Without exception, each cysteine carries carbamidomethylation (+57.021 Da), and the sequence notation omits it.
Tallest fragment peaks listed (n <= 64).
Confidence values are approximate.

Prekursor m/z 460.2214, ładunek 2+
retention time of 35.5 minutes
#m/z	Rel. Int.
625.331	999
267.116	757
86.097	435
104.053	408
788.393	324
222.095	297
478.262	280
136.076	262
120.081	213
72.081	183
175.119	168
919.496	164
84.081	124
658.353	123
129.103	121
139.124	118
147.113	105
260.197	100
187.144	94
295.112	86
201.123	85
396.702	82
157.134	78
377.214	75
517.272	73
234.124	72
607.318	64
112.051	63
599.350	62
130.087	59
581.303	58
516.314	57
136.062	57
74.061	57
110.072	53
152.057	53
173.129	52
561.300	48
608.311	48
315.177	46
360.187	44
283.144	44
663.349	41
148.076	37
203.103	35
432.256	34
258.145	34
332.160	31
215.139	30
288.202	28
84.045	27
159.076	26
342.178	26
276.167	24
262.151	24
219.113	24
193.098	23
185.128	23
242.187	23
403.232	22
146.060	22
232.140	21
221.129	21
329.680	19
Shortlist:
1. MYFTTTR, 0.99
Modifications: none; Elemental formula: C41H62N10O12S; Share of listed intensity explained: 52%; Bond coverage: 6 of 6; Neutral mass: 918.428 Da; Peptide ends: one end was not made by the enzyme
Fragment matches:
74.061  imm. T
104.053  imm. M
120.081  imm. F
136.076  imm. Y
175.119  y1
203.103  int. TT
267.116  a2
276.167  y2
295.112  b2
360.187  y3-NH3
377.214  y3
478.262  y4
607.318  y5-H2O
625.331  y5
788.393  y6

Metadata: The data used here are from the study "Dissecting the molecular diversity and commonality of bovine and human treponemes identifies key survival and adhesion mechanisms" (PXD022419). Digestion was done with trypsin. MS used: Q Exactive.